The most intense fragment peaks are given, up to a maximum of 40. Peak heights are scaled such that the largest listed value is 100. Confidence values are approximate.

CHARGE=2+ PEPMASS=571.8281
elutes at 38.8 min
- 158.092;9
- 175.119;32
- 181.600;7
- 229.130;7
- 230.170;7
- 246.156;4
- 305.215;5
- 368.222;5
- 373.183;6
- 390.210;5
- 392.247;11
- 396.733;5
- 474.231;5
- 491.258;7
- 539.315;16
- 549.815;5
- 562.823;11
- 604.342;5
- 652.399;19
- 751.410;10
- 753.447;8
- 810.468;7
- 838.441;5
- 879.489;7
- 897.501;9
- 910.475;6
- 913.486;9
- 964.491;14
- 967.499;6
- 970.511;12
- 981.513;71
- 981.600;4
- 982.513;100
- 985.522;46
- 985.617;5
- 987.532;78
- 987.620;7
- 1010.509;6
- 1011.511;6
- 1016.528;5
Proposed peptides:
1) [TMTpro]-SFLTGSAR - secure
Mods: a TMTpro tag on the N-terminus
Elemental formula: C44[13C]7H84N12[15N]2O15
Calculated mass: 1141.6416 Da
Precursor error: +0.0 ppm
Explained intensity: 31%
Cleavages seen: 7 of 7
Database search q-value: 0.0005
Protein match: UDP-glucuronosyltransferase 1A9 (Ugt1a9, Q62452)
Protein's organism: Mus musculus
Observed mass: 1141.642 Da
Order not fixed by the main ion series: none
Fragment ions: 158.092: y1-NH3; 175.119: y1; 229.130: y2-NH3; 246.156: y2; 305.215: intact tag; 373.183: y4-NH3; 390.210: y4; 392.247: b1; 474.231: y5-NH3; 491.258: y5; 539.315: b2; 562.823: p-H2O++; 604.342: y6; 652.399: b3; 751.410: y7; 753.447: b4; 810.468: b5; 879.489: b6-H2O; 897.501: b6

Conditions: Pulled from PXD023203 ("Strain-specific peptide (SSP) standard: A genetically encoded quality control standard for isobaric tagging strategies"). Biological source: Mus musculus. Mouse liver proteins digested with trypsin, peptides labelled with TMTpro 16-plex, pooled 1:1 across channels, C18 SPE; Orbitrap Eclipse LC-MS with hrMS2, SPS-MS3 or RTS-MS3 acquisition, with or without FAIMS. Experimental condition: material: liver; mixed channels: liver from 8 mouse strains (129S1/SvImJ, A/J, C57BL/6J, CAST/EiJ, NOD/ShiLtJ, NZO/HlLtJ, PWK/PhJ, WSB/EiJ). Proteolysis: trypsin. The instrument in this experiment was Orbitrap Eclipse; ions were fragmented by HCD.